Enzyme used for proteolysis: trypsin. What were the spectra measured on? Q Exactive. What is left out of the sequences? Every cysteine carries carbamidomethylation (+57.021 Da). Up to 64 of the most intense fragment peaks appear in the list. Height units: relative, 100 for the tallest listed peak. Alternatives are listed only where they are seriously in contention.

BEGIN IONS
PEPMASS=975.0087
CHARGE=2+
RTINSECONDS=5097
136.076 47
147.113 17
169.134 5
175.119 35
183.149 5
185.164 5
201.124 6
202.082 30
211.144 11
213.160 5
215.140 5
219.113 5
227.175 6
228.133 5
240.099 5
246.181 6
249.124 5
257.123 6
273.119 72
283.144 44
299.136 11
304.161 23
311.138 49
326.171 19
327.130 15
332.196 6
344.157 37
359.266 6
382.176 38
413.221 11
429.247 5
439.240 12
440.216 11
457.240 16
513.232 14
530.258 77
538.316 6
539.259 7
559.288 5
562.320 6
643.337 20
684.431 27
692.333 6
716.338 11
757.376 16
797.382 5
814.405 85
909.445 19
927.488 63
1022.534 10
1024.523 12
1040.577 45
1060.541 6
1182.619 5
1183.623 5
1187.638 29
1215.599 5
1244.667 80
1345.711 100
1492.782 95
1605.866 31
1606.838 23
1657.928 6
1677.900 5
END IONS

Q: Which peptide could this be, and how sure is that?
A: SNAALFTGFLLGNLPEER
Reliability: almost certain, 99%

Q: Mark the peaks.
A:
175.12 y1
304.16 y2
530.26 y4
643.34 y5
757.38 y6
814.41 y7
927.49 y8
1040.58 y9
1187.64 y10
1244.67 y11
1345.71 y12
1492.78 y13
1605.87 y14
202.08 b2
273.12 b3
344.16 b4
457.24 b5
909.45 b9
1022.53 b10
513.23 y4-NH3
797.38 y7-NH3
327.13 b4-NH3
440.22 b5-NH3
429.25 a5
183.15 int(LP-CO)
211.14 int(LP)
227.18 int(LL)
228.13 int(NL)
249.12 int(FT)
257.12 int(NAA)
332.20 int(ALF)

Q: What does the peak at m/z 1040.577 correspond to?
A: The ion y9 gives the peak at m/z 1040.577; it corresponds to the last 9 residues (LLGNLPEER), charge 1+.